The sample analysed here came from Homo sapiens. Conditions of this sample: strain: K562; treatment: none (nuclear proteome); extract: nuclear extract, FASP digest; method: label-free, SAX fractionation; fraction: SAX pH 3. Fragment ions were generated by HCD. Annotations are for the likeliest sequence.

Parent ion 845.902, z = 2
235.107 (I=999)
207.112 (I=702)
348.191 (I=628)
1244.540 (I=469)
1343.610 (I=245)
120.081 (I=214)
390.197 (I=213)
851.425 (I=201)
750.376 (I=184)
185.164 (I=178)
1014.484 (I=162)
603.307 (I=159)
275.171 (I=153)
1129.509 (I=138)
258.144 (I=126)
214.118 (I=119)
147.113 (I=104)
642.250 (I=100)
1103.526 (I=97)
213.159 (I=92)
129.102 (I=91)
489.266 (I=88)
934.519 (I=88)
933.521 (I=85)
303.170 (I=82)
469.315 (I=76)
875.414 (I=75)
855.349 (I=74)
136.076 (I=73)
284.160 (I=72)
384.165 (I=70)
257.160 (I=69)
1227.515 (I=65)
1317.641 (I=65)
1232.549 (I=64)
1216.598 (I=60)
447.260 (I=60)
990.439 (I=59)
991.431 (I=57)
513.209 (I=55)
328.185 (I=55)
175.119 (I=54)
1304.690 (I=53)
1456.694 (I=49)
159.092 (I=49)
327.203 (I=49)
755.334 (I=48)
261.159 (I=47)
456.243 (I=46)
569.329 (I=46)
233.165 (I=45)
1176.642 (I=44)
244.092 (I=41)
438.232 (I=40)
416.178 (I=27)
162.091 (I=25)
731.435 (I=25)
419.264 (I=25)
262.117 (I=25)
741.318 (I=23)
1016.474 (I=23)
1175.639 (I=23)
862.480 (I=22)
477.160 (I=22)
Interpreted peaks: 147.113: y1, 275.171: y2, 390.197: y3, 489.266: y4, 603.307: y5, 750.376: y6, 851.425: y7, 1014.484: y8, 1129.509: y9, 1244.540: y10, 1343.610: y11, 1456.694: y12, 235.107: b2, 348.191: b3, 447.260: b4, 129.102: y1-H2O, 257.160: y2-H2O, 258.144: y2-NH3, 1227.515: y10-NH3, 207.112: a2, 419.264: a4, 185.164: LV-CO internal, 213.159: LV internal, 214.118: NV internal, 233.165: FL-CO internal, 244.092: DQ internal, 261.159: FL internal, 262.117: FN internal, 328.185: LVD internal, 120.081: imm F, 136.076: imm Y
Rank 1: SFLVDDYTFNVDQK (confidence 99%)
Elemental formula: C77H111N17O26
Monoisotopic mass: 1689.7886 Da
Cleavages seen: 12 of 13
Protein: Negative elongation factor B (NELFB, Q8WX92)
Organism: Homo sapiens
Residues the ladder does not order: S1-F2